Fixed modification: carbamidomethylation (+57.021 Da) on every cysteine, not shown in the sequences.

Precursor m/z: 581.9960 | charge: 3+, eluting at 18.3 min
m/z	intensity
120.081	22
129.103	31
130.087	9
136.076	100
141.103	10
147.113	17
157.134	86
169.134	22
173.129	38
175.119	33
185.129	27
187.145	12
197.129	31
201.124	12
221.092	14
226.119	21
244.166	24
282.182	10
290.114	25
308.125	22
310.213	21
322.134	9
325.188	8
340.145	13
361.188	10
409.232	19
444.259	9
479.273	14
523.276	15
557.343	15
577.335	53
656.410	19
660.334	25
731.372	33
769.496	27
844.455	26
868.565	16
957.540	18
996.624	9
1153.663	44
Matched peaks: 175.119 y1 +R; 409.232 y3 +PH; 523.276 y4 +N; 660.334 y5 +H; 731.372 y6 +A; 844.455 y7 +L; 957.540 y8 +L; 479.273 y8^2; 1153.663 y10 +PV; 577.335 y10^2; 185.129 b2 +AL; 157.134 a2; 169.134 internal VP-28; 197.129 internal VP; 221.092 internal YG; 290.114 internal YGS-18; 308.125 internal YGS; 310.213 internal PVL; 136.076 imm(Y)
First choice: ALYGSVPVLLAHNPHR
Match confidence: 99%
Modifications: none | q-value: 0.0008 | Species: Homo sapiens

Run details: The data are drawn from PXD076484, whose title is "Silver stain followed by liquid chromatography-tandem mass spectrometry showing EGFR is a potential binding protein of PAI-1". The sample originates from Homo sapiens. Sample conditions: strain: Panc-1; material: pancreatic ductal adenocarcinoma cells; treatment: pull-down with bait Flag-PAI-1; extract: anti-Flag immunoprecipitate. Protein digestion was performed with trypsin. The peptide ions were fragmented by HCD; the mass spectrometer was Q Exactive Plus.